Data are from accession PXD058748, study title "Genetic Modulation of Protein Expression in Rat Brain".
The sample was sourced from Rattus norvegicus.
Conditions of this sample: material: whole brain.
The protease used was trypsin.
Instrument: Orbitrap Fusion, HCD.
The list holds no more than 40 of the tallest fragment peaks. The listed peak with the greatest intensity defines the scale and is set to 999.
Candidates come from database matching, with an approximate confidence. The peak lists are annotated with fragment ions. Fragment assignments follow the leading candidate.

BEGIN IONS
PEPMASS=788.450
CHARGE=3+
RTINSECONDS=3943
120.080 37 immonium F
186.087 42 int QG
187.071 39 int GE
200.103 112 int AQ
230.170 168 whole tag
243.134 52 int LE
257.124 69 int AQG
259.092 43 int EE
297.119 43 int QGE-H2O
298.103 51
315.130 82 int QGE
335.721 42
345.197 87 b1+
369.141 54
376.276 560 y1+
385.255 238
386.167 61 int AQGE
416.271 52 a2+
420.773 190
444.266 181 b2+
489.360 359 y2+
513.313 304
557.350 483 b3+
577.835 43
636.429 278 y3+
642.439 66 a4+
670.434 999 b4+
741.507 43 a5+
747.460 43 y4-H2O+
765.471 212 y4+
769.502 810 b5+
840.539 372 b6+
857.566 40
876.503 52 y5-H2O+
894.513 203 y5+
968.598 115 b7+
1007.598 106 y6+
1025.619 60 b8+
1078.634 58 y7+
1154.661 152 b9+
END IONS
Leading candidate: (tmt)-DVLLVAQGEMALEEFLK(tmt) (prob. 99%)
Modifications: a TMT 6/10/11-plex tag on the N-terminus and a TMT 6/10/11-plex tag on K17; Molecular formula: C102[13C]8H181N21[15N]2O31S; Share of listed intensity explained: 86%